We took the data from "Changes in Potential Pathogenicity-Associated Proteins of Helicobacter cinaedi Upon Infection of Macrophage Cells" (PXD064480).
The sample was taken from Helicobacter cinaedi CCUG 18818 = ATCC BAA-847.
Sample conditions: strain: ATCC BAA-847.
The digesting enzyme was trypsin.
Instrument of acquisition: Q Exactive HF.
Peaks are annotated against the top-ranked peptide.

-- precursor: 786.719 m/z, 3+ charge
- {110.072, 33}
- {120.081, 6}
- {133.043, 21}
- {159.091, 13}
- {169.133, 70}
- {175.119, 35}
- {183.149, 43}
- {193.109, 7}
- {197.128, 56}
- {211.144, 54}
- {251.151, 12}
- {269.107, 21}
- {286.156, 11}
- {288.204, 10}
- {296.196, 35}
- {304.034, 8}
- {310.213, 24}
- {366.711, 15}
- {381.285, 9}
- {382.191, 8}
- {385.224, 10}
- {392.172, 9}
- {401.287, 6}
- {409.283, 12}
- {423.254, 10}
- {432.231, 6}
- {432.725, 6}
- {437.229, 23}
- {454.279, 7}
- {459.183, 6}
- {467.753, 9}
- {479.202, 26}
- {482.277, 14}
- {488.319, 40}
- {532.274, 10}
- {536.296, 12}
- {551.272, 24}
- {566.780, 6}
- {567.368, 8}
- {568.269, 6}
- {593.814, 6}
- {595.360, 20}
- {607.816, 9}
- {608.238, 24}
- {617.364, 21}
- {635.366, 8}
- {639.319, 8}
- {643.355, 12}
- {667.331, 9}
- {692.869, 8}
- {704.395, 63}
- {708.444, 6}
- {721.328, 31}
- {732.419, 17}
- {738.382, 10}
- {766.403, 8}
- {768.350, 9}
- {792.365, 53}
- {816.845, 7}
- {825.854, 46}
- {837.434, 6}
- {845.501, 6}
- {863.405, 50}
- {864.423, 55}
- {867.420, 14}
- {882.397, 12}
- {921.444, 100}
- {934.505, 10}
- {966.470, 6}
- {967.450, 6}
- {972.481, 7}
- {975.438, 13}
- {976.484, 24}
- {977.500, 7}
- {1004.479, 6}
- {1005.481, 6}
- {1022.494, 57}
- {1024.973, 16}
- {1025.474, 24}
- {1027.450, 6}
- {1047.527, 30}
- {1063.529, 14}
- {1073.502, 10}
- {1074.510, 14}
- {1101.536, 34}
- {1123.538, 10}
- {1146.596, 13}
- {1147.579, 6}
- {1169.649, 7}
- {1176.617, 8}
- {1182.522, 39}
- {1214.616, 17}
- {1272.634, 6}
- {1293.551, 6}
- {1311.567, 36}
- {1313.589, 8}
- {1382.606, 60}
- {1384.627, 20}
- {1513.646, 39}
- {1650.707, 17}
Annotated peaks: y(1) +R at 175.119, y(2) +L at 288.204, y(3) +L at 401.287, y(4) +S at 488.319, y(5) +E at 617.364, y(6) +S at 704.395, y(7) +C(cam) at 864.423, y(8) +G at 921.444, y(9) +T at 1022.494, y(10) +C(cam) at 1182.522, y(11) +E at 1311.567, y(12) +A at 1382.606, y(13) +M at 1513.646, y(14) +H at 1650.707, y(14)^2+ at 825.854, y(15)^2+ +L at 882.397, y(16)^2+ +W at 975.438, y(17)^2+ +V at 1024.973, y(18)^2+ +V at 1074.510, b(2) +LP at 211.144, b(3) +V at 310.213, b(4) +V at 409.283, b(5) +W at 595.360, b(6) +L at 708.444, b(7) +H at 845.501, b(7)^2+ at 423.254, b(10) +MAE at 1176.617, y(9)-18 at 1004.479, y(11)-18 at 1293.551, y(14)-18^2+ at 816.845, a(2) at 183.149, a(4) at 381.285, a(5) at 567.368, internal PV-28 at 169.133, internal PV at 197.128, internal LH at 251.151, internal HM at 269.107, internal VW at 286.156, internal PVV at 296.196, internal LHM at 382.191, internal VVW at 385.224, internal WLH at 437.229, internal PVVW at 482.277, internal VWLH at 536.296, internal WLHM at 568.269, internal PVVWLH at 732.419, imm. H at 110.072, imm. C(cam) at 133.043, imm. W at 159.091, y(9)-18 M+1 at 1005.481, y(17)^2+ M+1 at 1025.474
Likeliest peptide: LPVVWLHMAEC(cam)TGC(cam)SESLLR
Match confidence: confident, 99%
Explained intensity: 66%; Cleavages seen: 18 of 19; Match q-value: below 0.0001; From protein: Hydrogenase-2 small chain (hyaA, A0AAI8QGS2); Protein's organism: Helicobacter cinaedi; Order not fixed by the main ion series: L1-P2
Probably co-isolated: MRELITGGNELVALAAIESGC(cam)R, 3+, precursor 787.41. Ions: y(3) at 392.172, y(4) at 479.202, y(6) at 721.328, y(7) at 792.365, y(8) at 863.405, y(9) at 976.484, y(10) at 1047.527, b(10) at 1101.536, y(11) at 1146.596, b(11) at 1214.616